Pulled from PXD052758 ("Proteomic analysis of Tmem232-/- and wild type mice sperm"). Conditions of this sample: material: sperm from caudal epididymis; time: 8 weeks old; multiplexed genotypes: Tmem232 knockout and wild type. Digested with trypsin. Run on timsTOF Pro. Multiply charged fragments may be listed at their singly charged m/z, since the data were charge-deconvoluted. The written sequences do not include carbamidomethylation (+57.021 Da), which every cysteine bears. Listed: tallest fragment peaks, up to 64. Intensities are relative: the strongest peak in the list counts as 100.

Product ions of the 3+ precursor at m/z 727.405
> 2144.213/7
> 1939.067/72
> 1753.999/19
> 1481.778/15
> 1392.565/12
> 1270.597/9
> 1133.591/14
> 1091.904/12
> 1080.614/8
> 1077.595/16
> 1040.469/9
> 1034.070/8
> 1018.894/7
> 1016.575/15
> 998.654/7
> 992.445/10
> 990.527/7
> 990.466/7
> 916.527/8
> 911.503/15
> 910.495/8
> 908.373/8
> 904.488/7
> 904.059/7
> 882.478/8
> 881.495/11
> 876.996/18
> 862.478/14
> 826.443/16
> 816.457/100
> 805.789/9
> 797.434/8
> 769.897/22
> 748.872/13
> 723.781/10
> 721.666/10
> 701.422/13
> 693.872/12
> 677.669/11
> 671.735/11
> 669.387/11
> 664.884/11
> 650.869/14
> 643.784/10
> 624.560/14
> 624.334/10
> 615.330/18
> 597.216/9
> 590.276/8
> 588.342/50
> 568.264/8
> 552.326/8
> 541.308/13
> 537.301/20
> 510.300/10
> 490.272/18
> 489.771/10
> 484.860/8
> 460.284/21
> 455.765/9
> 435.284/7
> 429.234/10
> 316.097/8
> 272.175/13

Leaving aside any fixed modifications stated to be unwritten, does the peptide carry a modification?
None.

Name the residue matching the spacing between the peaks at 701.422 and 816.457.
The gap comes to 115.035. The residue that fits is aspartate (D), residue mass 115.027.

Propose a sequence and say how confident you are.
LQWIKPDPVSTVDIQVVSR, 0.99

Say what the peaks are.
460.284 -> y4, 588.342 -> y5, 701.422 -> y6, 816.457 -> y7, 1016.575 -> y9, 876.996 -> y16++, 1939.067 -> y17, 1034.070 -> y18++, 541.308 -> b4, 881.495 -> b7, 489.771 -> b8++, 1077.595 -> b9, 910.495 -> b16++, 624.334 -> b11-H2O++, 429.234 -> TVDI internal

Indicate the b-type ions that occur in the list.
b4, b7, b8, b9 and b16.

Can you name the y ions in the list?
y4, y5, y6, y7, y9, y16, y17 and y18.

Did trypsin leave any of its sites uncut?
None were missed.

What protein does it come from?
Actin-like 11 (Actl11, Q9D5V1), residues 591 to 609.